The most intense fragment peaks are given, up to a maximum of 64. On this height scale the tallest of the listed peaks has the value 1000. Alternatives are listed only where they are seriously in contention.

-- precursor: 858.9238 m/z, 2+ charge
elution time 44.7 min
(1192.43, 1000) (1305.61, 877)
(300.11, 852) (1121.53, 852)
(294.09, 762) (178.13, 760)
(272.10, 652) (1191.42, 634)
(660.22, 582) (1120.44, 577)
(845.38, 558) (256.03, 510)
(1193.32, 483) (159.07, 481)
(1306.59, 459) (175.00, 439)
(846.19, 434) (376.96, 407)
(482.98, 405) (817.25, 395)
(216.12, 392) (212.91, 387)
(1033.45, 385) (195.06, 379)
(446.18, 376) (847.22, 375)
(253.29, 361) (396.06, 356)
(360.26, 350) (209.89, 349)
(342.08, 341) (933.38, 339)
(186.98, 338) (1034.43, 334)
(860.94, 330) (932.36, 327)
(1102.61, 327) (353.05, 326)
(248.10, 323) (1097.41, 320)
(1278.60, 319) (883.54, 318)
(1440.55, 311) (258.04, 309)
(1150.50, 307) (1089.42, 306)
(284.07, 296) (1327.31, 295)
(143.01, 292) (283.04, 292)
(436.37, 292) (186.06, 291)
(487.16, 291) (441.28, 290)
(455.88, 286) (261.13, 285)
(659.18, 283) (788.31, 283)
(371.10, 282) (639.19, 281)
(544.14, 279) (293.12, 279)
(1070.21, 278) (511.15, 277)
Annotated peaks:
m/z 175.00: y1
m/z 487.16: y4
m/z 659.18: y6
m/z 788.31: y7
m/z 845.38: y8
m/z 932.36: y9
m/z 1033.45: y10
m/z 1120.44: y11
m/z 1191.42: y12
m/z 186.98: b2
m/z 300.11: b3
m/z 283.04: b3-NH3
m/z 159.07: a2
m/z 272.10: y2 or a3
Proposed peptide: EGLILASTSGEGDQSPR [99%]
Modified residues: none | Mass error: +0.3 ppm | Cleavages seen: 11 of 16

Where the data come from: Proteins were cut into peptides with trypsin. These are HCD spectra. Low-resolution MS/MS; allow 0.5 m/z on fragment masses.